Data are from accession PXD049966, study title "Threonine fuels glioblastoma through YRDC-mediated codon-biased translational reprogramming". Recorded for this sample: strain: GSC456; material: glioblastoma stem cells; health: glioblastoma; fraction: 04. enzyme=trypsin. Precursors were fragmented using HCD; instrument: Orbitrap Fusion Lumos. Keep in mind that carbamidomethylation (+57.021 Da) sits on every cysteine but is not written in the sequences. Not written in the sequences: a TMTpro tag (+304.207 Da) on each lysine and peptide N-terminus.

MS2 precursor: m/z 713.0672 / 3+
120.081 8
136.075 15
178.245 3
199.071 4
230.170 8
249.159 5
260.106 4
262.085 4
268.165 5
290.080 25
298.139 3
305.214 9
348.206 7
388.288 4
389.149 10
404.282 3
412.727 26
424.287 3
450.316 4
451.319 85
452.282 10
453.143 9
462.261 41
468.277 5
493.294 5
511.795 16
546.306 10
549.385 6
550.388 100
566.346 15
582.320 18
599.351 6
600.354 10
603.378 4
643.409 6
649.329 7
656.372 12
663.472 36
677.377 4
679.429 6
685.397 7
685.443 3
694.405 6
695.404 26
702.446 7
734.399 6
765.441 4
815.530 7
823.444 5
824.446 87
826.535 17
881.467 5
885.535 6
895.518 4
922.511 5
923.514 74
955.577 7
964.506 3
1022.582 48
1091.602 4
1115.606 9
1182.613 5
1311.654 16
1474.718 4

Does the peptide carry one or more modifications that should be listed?
No, none to report.

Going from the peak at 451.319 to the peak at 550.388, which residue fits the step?
Difference 99.069, in line with valine (V) (residue mass 99.068).

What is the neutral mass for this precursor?
Neutral mass = 3 × (m/z − 1.00728) = 2136.180 Da.

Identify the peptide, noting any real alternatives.
YNIEVVCEYIVK
Certainty: 99%

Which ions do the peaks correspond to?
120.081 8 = unknown
136.075 15 = immonium Y
178.245 3 = unknown
199.071 4 = unknown
230.170 8 = unknown
249.159 5 = unknown
260.106 4 = internal VC
262.085 4 = internal CE-CO
268.165 5 = unknown
290.080 25 = internal CE
298.139 3 = unknown
305.214 9 = tag ion
348.206 7 = unknown
388.288 4 = unknown
389.149 10 = internal VCE
404.282 3 = unknown
412.727 26 = unknown
424.287 3 = unknown
450.316 4 = unknown
451.319 85 = y1
452.282 10 = unknown
453.143 9 = internal CEY
462.261 41 = unknown
468.277 5 = b1
493.294 5 = unknown
511.795 16 = unknown
546.306 10 = unknown
549.385 6 = unknown
550.388 100 = y2
566.346 15 = unknown
582.320 18 = b2
599.351 6 = unknown
600.354 10 = unknown
603.378 4 = unknown
643.409 6 = unknown
649.329 7 = unknown
656.372 12 = unknown
663.472 36 = y3
677.377 4 = unknown
679.429 6 = unknown
685.397 7 = unknown
685.443 3 = unknown
694.405 6 = unknown
695.404 26 = b3
702.446 7 = unknown
734.399 6 = unknown
765.441 4 = unknown
815.530 7 = unknown
823.444 5 = unknown
824.446 87 = b4
826.535 17 = y4
881.467 5 = unknown
885.535 6 = unknown
895.518 4 = a5
922.511 5 = unknown
923.514 74 = b5
955.577 7 = y5
964.506 3 = unknown
1022.582 48 = b6
1091.602 4 = unknown
1115.606 9 = y6
1182.613 5 = b7
1311.654 16 = b8
1474.718 4 = b9

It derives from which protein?
Eukaryotic translation initiation factor 2 subunit 3B (EIF2S3B, Q2VIR3), residues 230 to 241 (shared; other genes: 1).